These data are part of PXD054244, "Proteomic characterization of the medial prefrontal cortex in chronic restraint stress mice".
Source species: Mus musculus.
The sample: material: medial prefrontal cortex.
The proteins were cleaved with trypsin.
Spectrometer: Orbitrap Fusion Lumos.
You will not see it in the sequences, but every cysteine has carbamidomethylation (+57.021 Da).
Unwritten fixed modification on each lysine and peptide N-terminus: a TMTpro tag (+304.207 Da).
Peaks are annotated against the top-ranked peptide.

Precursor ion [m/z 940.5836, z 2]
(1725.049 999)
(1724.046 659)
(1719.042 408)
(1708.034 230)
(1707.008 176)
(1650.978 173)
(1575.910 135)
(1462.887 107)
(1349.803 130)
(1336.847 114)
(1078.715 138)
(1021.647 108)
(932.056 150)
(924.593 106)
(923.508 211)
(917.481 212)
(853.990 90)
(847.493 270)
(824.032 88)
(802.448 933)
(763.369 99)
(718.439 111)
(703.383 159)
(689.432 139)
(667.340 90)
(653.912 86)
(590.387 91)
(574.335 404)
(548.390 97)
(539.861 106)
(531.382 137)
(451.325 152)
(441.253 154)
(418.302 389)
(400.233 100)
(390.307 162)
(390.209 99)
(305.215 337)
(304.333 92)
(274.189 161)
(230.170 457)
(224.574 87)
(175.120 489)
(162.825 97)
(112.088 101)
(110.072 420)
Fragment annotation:
mz,ion
175.120,y1 +R
390.209,y3 +SQ
574.335,y5 +AL
703.383,y6 +E
802.448,y7 +V
917.481,y8 +D
418.302,b1 +L
531.382,b2 +L
1078.715,b4 +KD
653.912,b6++ +VE
689.432,b7++ +A
390.307,a1
932.056,prec-NH3++
112.088,imm R-NH3
305.215,tag ion
Top candidate: LLKDVEALSQR 99%
Modifications: only the fixed ones
Formula: C71[13C]14H148N18[15N]4O24
Precursor error: +7.4 ppm
Intensity explained: 38%
Bond coverage: 9 of 10
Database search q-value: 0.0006